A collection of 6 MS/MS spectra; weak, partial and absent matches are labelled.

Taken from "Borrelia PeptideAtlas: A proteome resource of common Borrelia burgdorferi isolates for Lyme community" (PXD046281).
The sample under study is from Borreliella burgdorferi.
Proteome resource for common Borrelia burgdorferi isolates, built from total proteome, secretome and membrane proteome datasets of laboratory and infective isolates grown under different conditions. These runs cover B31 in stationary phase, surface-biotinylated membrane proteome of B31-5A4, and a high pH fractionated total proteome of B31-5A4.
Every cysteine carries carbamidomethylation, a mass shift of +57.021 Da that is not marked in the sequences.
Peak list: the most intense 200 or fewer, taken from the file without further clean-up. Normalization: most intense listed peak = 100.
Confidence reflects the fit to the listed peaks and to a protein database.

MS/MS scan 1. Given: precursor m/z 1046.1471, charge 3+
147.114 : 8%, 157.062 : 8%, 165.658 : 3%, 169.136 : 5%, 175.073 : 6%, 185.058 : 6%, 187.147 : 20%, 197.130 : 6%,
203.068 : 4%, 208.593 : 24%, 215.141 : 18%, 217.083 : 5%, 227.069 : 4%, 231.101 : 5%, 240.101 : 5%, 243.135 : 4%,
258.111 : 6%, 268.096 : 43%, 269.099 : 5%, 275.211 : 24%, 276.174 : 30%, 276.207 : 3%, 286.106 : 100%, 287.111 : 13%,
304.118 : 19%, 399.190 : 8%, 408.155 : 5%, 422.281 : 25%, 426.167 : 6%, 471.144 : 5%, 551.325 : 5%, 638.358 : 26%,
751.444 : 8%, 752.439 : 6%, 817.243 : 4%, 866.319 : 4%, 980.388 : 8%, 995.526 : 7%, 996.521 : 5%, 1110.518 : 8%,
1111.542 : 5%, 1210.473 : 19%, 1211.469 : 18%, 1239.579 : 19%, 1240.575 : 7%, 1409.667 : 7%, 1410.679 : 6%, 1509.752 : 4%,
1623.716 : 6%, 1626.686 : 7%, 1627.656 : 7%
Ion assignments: nothing assigned
Possible peptides: no peptide assigned

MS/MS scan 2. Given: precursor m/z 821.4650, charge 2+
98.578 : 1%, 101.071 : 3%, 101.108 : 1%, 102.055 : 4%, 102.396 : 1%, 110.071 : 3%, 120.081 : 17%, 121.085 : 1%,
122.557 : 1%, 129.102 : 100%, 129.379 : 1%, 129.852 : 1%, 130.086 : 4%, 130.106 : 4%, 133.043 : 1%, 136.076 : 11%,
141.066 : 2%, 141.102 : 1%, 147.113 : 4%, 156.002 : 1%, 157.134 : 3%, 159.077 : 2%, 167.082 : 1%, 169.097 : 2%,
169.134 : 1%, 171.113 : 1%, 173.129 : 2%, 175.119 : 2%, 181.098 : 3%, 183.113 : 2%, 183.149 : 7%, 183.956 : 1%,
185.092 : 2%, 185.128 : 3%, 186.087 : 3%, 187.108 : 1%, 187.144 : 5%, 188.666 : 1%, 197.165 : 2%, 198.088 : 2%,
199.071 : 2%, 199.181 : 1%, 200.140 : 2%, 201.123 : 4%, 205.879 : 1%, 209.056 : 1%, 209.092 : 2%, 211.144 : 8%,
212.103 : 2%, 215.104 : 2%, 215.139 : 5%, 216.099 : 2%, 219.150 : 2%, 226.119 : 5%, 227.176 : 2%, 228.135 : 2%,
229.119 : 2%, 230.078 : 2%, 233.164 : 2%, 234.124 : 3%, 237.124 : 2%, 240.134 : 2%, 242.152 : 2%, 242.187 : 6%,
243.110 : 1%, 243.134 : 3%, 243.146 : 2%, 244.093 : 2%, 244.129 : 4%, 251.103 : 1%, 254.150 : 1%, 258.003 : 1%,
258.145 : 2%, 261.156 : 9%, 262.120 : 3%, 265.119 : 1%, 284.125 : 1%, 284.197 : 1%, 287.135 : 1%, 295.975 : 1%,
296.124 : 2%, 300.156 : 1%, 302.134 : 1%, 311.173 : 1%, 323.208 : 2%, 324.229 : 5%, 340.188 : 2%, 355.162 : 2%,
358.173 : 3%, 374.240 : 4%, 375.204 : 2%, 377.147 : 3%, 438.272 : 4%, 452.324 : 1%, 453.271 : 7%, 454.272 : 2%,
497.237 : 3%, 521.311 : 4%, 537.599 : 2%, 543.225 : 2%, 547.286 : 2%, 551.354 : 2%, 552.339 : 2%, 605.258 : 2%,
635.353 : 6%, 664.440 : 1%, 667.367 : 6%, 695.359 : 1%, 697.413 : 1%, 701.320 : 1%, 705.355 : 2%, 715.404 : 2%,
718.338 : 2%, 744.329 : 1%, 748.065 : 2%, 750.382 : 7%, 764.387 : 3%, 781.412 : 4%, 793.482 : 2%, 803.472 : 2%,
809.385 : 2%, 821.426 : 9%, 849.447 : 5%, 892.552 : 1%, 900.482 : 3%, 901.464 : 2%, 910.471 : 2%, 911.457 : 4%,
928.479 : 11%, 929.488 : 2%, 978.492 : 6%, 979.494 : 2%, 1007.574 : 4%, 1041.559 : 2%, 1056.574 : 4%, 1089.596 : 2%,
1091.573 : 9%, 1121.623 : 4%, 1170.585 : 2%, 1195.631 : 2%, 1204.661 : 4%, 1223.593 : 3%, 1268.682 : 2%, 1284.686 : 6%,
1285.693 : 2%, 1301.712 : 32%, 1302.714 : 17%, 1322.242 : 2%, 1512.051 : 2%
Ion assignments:
* 101.108 = immonium K
* 102.055 = immonium E
* 120.081 = immonium F
* 121.085 = immonium F 13C
* 129.102 = y1-18
* 130.086 = y1-17
* 147.113 = y1
* 185.128 = a2
* 243.146 = y2-18
* 244.129 = y2-17
* 261.156 = y2
* 323.208 = b3-18
* 324.229 = int PLL
* 374.240 = y3
* 375.204 = int NFI
* 377.147 = int DNF
* 438.272 = b4
* 452.324 = int LKPL
* 453.271 = int PLLE
* 454.272 = int PLLE 13C
* 521.311 = y4
* 551.354 = b5
* 552.339 = int PLLEV
* 635.353 = y5
* 664.440 = b6
* 667.367 = int PLLEVD
* 715.404 = y12(2+)
* 750.382 = y6
* 793.482 = b7
* 849.447 = y7
* 892.552 = b8
* 978.492 = y8
* 979.494 = y8 13C
* 1007.574 = b9
* 1091.573 = y9
* 1121.623 = b10
* 1204.661 = y10
* 1268.682 = b11
* 1284.686 = y11-17
* 1285.693 = y11-17 13C
* 1301.712 = y11
* 1302.714 = y11 13C
Possible peptides:
1) [Acetyl]-GLKPLLEVDNFINK: firm, 99%
Order not shown by the fragments: G1-L2

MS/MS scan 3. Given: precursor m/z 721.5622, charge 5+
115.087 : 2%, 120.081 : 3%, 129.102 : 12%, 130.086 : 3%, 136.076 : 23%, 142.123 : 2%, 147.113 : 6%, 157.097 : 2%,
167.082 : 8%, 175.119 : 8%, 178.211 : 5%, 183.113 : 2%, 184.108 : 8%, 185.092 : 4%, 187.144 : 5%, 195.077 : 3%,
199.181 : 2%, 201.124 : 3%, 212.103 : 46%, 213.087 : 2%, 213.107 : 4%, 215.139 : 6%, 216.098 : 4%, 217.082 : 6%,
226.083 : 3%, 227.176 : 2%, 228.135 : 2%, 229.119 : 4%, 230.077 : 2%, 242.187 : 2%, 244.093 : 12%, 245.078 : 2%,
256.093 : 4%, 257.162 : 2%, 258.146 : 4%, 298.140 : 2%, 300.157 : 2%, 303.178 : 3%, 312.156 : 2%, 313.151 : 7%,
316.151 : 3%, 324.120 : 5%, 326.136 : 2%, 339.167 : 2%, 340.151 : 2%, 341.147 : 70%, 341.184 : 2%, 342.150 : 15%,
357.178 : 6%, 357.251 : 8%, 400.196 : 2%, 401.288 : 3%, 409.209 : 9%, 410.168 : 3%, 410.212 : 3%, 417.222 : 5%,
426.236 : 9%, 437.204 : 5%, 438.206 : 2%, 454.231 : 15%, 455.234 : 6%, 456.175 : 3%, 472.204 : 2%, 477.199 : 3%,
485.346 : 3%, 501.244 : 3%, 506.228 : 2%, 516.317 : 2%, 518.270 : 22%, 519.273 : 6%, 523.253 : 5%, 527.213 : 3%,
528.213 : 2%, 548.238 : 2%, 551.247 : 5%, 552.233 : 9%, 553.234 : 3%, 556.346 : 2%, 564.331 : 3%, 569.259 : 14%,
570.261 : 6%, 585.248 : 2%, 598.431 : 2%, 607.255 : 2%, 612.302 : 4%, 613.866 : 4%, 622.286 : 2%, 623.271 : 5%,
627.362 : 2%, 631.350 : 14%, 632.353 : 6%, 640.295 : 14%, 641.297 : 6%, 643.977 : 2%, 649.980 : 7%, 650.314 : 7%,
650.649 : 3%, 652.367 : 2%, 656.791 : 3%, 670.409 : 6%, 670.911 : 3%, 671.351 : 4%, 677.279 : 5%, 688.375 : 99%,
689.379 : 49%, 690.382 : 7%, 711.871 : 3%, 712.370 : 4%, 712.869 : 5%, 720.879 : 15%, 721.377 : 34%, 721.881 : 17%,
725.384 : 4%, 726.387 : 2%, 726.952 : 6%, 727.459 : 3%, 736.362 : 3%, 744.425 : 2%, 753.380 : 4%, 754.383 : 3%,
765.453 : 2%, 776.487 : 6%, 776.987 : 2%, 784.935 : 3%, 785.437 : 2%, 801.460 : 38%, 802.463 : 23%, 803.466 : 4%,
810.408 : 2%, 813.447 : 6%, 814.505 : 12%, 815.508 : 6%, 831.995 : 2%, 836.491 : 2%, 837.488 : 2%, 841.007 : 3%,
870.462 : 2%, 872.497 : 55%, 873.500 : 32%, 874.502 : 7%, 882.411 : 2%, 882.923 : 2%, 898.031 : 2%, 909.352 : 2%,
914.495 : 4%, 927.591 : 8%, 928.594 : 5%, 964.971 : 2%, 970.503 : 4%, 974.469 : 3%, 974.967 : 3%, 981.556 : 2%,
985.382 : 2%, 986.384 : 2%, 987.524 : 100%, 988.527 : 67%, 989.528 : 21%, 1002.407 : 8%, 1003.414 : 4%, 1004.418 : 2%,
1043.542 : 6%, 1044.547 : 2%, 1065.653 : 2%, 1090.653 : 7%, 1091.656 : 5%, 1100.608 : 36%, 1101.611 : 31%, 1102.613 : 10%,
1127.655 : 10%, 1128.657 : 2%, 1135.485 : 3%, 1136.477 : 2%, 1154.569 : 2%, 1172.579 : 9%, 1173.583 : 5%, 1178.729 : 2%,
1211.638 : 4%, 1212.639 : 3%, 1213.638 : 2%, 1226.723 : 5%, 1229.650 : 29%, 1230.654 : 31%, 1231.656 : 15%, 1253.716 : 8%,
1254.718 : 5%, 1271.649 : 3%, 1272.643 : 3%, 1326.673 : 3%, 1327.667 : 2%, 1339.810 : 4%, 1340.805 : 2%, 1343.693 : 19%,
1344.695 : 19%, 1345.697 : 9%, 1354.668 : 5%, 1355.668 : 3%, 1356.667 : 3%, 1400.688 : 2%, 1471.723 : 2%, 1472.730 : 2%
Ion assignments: nothing assigned
Possible peptides: not identified

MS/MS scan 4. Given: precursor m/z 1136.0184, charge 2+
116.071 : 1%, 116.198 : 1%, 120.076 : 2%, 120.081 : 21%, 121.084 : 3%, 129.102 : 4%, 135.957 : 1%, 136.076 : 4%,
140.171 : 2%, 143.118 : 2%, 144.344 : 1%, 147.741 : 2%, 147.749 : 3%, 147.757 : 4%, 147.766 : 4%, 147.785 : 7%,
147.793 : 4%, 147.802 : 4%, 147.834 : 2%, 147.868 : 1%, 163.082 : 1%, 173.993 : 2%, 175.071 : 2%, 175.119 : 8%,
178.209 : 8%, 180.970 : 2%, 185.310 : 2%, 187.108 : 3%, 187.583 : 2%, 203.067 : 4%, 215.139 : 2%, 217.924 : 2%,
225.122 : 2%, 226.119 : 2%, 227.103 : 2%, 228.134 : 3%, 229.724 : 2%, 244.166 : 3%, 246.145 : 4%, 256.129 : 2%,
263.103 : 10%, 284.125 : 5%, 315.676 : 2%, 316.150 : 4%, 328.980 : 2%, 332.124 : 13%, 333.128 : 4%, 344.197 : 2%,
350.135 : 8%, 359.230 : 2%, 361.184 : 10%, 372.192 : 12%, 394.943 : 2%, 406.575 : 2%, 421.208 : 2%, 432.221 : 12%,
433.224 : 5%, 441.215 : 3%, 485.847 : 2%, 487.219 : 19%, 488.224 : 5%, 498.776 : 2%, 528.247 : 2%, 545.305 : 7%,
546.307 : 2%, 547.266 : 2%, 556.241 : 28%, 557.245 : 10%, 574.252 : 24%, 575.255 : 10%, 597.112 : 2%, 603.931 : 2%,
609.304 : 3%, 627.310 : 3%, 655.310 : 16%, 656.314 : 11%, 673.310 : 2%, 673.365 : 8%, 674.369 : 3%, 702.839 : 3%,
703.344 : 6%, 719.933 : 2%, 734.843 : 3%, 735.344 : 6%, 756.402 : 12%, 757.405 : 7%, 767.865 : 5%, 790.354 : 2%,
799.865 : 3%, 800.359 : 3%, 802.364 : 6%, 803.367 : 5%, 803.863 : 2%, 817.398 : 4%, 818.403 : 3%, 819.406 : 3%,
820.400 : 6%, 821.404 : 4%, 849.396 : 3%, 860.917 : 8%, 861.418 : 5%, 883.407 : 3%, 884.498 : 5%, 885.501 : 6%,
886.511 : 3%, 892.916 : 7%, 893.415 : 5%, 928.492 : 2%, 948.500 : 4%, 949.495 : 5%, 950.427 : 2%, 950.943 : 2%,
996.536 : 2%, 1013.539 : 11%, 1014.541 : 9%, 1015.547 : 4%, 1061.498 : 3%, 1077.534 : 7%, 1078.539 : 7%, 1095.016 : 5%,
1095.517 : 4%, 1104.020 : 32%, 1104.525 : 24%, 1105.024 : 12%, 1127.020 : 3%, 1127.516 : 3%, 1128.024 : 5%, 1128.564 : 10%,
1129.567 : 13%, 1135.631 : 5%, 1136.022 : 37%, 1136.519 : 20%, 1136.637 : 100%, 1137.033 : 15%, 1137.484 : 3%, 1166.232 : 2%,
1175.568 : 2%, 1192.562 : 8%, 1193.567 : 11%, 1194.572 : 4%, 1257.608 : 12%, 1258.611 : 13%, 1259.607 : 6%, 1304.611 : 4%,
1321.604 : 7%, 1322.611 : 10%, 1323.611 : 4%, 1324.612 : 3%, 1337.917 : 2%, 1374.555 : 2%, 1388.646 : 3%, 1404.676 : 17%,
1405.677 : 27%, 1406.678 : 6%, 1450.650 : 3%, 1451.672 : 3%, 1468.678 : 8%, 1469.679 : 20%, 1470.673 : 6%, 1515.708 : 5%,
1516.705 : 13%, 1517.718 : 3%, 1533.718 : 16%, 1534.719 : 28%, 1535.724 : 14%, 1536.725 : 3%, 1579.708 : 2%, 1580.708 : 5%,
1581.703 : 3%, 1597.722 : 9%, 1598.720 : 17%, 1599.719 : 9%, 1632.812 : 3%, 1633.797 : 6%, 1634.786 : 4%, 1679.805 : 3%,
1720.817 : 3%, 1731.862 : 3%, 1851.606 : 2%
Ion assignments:
* 120.081 = immonium F
* 121.084 = immonium F 13C
* 175.119 = y1
* 225.122 = b2
* 316.150 = int SVE
* 332.124 = int FDS-18
* 333.128 = int FDS-18 13C
* 344.197 = a3
* 350.135 = int FDS
* 361.184 = y3
* 372.192 = b3
* 432.221 = y4
* 433.224 = y4 13C
* 487.219 = b4
* 488.224 = b4 13C
* 545.305 = y5
* 546.307 = y5 13C
* 556.241 = b5-18
* 557.245 = b5-18 13C
* 574.252 = b5
* 575.255 = b5 13C
* 655.310 = b6-18
* 656.314 = b6-18 13C
* 673.365 = y6
* 674.369 = y6 13C
* 702.839 = y12-64(2+)
* 703.344 = y12-64(2+) 13C
* 734.843 = y12(2+)
* 735.344 = y12(2+) 13C
* 756.402 = y7-64
* 757.405 = y7-64 13C
* 802.364 = b7
* 803.367 = b7 13C
* 820.400 = y7
* 821.404 = y7 13C
* 883.407 = y15-18(2+)
* 884.498 = y8-64
* 885.501 = y8-64 13C
* 886.511 = y8-64 13C2
* 948.500 = y8
* 949.495 = y8 13C
* 1013.539 = y9-64
* 1014.541 = y9-64 13C
* 1015.547 = y9-64 13C2
* 1077.534 = y9
* 1078.539 = y9 13C
* 1128.564 = y10-64
* 1129.567 = y10-64 13C
* 1192.562 = y10
* 1193.567 = y10 13C
* 1194.572 = y10 13C2
* 1257.608 = y11-64
* 1258.611 = y11-64 13C
* 1259.607 = y11-64 13C2
* 1321.604 = y11
* 1322.611 = y11 13C
* 1323.611 = y11 13C2
* 1324.612 = y11 13C3
* 1404.676 = y12-64
* 1405.677 = y12-64 13C
* 1406.678 = y12-64 13C2
* 1450.650 = b12
* 1451.672 = b12 13C
* 1468.678 = y12
* 1469.679 = y12 13C
* 1470.673 = y12 13C2
* 1533.718 = y13-64
* 1534.719 = y13-64 13C
* 1535.724 = y13-64 13C2
* 1536.725 = y13-64 13C3
Possible peptides:
1) [Gln->pyro-Glu]-QLFDSVEFEDEKM[Oxidation]QLAGER at M+1: firm, 99%
Order not shown by the fragments: Q1-L2, V6-E7, G17-E18

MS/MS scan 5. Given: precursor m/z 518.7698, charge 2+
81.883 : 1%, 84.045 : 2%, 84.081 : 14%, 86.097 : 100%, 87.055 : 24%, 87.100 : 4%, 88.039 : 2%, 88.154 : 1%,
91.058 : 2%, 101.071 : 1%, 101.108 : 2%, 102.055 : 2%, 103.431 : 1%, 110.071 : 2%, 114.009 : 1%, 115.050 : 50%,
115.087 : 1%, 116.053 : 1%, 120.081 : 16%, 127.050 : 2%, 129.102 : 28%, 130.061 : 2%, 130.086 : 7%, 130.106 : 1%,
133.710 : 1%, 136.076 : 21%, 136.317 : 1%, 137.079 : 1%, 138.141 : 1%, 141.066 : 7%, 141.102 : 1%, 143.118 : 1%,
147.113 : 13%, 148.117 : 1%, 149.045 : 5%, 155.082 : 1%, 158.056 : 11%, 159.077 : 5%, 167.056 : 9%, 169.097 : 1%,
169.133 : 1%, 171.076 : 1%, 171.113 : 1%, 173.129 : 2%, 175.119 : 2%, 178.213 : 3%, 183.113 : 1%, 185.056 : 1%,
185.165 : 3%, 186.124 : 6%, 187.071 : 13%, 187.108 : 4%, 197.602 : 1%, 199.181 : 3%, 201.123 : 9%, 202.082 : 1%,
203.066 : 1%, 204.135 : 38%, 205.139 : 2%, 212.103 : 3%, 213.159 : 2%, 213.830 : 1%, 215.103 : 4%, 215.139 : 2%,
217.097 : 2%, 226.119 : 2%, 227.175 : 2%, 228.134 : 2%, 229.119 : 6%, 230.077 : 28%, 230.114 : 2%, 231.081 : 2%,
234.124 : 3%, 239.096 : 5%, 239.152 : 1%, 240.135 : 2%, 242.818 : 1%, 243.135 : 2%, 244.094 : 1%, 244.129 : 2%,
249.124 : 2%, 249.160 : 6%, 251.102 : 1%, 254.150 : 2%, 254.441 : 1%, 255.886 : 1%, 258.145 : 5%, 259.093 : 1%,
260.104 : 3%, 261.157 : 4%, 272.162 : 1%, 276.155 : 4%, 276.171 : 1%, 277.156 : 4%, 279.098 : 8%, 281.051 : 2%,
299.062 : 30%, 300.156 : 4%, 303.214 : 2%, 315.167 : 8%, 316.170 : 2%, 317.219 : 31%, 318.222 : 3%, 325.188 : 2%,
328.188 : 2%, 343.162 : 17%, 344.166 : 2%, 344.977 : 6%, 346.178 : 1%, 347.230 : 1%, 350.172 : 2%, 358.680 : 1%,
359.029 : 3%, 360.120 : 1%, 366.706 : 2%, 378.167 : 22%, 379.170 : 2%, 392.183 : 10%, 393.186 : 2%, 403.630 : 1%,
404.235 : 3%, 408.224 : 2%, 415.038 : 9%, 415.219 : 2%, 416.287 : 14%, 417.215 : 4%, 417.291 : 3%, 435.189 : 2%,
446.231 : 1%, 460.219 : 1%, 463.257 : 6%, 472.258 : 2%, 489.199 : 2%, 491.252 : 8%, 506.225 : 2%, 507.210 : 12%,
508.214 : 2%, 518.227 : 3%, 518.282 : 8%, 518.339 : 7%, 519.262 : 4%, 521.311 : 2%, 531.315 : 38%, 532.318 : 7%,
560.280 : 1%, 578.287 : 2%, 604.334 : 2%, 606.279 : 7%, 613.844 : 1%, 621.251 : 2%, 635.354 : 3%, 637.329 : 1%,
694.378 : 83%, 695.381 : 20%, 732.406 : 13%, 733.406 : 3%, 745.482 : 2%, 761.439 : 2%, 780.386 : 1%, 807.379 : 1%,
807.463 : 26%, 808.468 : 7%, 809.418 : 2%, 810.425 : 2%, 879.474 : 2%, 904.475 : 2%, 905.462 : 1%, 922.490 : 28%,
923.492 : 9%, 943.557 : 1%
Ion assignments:
* 84.081 = immonium K-17
* 86.097 = immonium L/I
* 87.100 = immonium L/I 13C
* 88.039 = immonium D
* 101.108 = immonium K
* 129.102 = y1-18
* 130.086 = y1-17
* 130.106 = y1-18 13C
* 136.076 = immonium Y
* 137.079 = immonium Y 13C
* 143.118 = int IG-28
* 147.113 = y1
* 148.117 = y1 13C
* 171.113 = int IG
* 185.165 = int VI-28
* 186.124 = y2-18
* 187.108 = y2-17
* 201.123 = int DL-28
* 204.135 = y2
* 205.139 = y2 13C
* 213.159 = int VI
* 215.103 = int DV
* 229.119 = int DL
* 249.160 = int LY-28
* 251.102 = int YD-28
* 277.156 = int LY
* 279.098 = int YD
* 317.219 = y3
* 318.222 = y3 13C
* 328.188 = int DVI
* 378.167 = int YDV
* 379.170 = int YDV 13C
* 392.183 = int DLY
* 393.186 = int DLY 13C
* 404.235 = y7(2+)
* 416.287 = y4
* 417.291 = y4 13C
* 491.252 = int LYDV
* 507.210 = int DLYD
* 508.214 = int DLYD 13C
* 531.315 = y5
* 532.318 = y5 13C
* 694.378 = y6
* 695.381 = y6 13C
* 807.463 = y7
* 808.468 = y7 13C
* 904.475 = y8-18
* 905.462 = y8-17
* 922.490 = y8
* 923.492 = y8 13C
Possible peptides:
1) [Acetyl]-ADLYDVIGK at M+1: good, 90%
Order not shown by the fragments: none

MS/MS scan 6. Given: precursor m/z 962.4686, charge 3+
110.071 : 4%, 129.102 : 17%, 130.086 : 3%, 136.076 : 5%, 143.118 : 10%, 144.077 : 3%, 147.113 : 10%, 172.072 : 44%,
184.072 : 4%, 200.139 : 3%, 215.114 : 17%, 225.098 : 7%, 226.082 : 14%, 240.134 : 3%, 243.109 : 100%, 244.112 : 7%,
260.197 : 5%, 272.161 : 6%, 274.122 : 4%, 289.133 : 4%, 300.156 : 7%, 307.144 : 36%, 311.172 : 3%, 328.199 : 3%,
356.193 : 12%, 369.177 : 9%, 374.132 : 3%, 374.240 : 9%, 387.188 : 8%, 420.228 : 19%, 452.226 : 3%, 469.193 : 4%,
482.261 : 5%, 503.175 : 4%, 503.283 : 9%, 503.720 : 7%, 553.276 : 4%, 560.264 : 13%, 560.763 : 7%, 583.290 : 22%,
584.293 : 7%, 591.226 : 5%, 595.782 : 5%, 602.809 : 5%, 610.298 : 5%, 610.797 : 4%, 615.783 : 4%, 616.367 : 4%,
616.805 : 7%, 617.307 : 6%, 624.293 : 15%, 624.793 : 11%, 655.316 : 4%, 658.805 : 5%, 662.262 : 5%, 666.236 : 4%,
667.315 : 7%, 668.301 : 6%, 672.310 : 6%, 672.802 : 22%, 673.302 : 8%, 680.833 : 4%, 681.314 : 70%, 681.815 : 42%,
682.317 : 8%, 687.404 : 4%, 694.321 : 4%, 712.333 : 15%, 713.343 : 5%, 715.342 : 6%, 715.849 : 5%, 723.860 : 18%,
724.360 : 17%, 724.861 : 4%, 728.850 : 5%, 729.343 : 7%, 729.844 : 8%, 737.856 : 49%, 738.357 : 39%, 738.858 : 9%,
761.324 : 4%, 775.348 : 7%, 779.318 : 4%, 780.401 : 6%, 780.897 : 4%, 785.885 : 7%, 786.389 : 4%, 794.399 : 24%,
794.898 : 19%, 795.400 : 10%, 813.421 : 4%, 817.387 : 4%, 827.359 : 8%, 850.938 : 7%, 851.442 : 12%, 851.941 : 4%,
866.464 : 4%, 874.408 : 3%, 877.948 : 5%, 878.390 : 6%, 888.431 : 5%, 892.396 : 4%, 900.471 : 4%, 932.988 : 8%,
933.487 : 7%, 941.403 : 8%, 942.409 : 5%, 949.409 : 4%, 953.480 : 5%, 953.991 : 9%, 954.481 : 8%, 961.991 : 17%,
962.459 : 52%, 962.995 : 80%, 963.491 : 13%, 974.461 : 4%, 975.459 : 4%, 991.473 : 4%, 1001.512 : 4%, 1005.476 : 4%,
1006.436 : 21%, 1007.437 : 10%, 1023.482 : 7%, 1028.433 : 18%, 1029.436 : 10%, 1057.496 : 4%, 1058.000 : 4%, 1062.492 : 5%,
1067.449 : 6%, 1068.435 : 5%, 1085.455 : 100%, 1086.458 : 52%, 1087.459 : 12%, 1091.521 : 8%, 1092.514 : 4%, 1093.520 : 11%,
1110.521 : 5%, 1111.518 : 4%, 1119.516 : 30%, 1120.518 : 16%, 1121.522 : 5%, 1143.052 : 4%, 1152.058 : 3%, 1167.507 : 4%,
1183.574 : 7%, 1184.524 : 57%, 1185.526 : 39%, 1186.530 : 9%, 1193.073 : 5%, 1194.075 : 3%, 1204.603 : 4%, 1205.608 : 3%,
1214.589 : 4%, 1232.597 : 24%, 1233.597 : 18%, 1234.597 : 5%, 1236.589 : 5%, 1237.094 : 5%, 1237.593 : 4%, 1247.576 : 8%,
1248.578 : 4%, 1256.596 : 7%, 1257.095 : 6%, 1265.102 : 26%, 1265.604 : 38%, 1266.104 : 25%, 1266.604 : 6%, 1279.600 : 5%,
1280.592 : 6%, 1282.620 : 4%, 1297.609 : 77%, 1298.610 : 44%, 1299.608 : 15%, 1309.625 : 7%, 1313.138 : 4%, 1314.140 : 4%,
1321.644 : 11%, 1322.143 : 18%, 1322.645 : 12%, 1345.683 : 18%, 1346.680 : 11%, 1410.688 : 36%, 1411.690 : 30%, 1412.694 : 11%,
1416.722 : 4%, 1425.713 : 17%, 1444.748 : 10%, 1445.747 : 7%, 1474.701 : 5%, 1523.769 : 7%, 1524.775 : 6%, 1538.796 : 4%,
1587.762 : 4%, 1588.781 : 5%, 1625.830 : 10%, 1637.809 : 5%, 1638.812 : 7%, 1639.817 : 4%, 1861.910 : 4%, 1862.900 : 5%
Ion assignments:
* 110.071 = immonium H
* 129.102 = y1-18
* 130.086 = y1-17
* 136.076 = immonium Y
* 144.077 = a2
* 147.113 = y1
* 172.072 = b2
* 215.114 = a3
* 225.098 = b3-18
* 226.082 = b3-17
* 243.109 = b3
* 244.112 = b3 13C
* 272.161 = int TVA
* 274.122 = int LC
* 289.133 = y2-18
* 307.144 = y2
* 328.199 = a4
* 356.193 = b4
* 374.132 = int GSND
* 420.228 = y3
* 452.226 = int SHNI
* 583.290 = y4
* 584.293 = y4 13C
* 615.783 = b13-17(2+)
* 624.293 = b13(2+)
* 624.793 = b13(2+) 13C
* 672.310 = b14-18(2+)
* 672.802 = b14-17(2+)
* 673.302 = b14-17(2+) 13C
* 681.314 = b14(2+)
* 681.815 = b14(2+) 13C
* 682.317 = b14(2+) 13C2
* 694.321 = y5-18
* 712.333 = y5
* 713.343 = y5 13C
* 728.850 = b15-18(2+)
* 729.343 = b15-17(2+)
* 729.844 = b15-17(2+) 13C
* 737.856 = b15(2+)
* 738.357 = b15(2+) 13C
* 738.858 = b15(2+) 13C2
* 785.885 = b16-17(2+)
* 786.389 = b16-17(2+) 13C
* 794.399 = b16(2+)
* 794.898 = b16(2+) 13C
* 795.400 = b16(2+) 13C2
* 827.359 = y6
* 850.938 = b17(2+)
* 851.442 = b17(2+) 13C
* 851.941 = b17(2+) 13C2
* 900.471 = b18(2+)
* 941.403 = y7
* 942.409 = y7 13C
* 1005.476 = b11-18
* 1023.482 = b11
* 1028.433 = y8
* 1029.436 = y8 13C
* 1057.496 = y18(2+)
* 1058.000 = y18(2+) 13C
* 1067.449 = y9-18
* 1068.435 = y9-17
* 1085.455 = y9
* 1086.458 = y9 13C
* 1087.459 = y9 13C2
* 1110.521 = b12
* 1111.518 = b12 13C
* 1143.052 = b23-17(2+)
* 1167.507 = y10-17
* 1184.524 = y10
* 1185.526 = y10 13C
* 1186.530 = y10 13C2
* 1193.073 = y21(2+)
* 1236.589 = y22(2+)
* 1237.094 = y22(2+) 13C
* 1237.593 = y22(2+) 13C2
* 1247.576 = b13
* 1248.578 = b13 13C
* 1256.596 = y23-17(2+)
* 1257.095 = y23-17(2+) 13C
* 1265.102 = y23(2+)
* 1265.604 = y23(2+) 13C
* 1266.104 = y23(2+) 13C2
* 1266.604 = y23(2+) 13C3
* 1279.600 = y11-18
* 1280.592 = y11-17
* 1297.609 = y11
* 1298.610 = y11 13C
* 1299.608 = y11 13C2
* 1313.138 = y24-17(2+)
* 1321.644 = y24(2+)
* 1322.143 = y24(2+) 13C
* 1322.645 = y24(2+) 13C2
* 1410.688 = y12
* 1411.690 = y12 13C
* 1412.694 = y12 13C2
* 1474.701 = b15
* 1523.769 = y13
* 1524.775 = y13 13C
* 1637.809 = y14
* 1638.812 = y14 13C
* 1639.817 = y14 13C2
* 1861.910 = y16
* 1862.900 = y16 13C
Possible peptides:
1) NGAIGSTVAHDSHNIILVGSNDEYLCK at M+1: firm, 99%
Order not shown by the fragments: N1-G2, T7-A9, H10-D11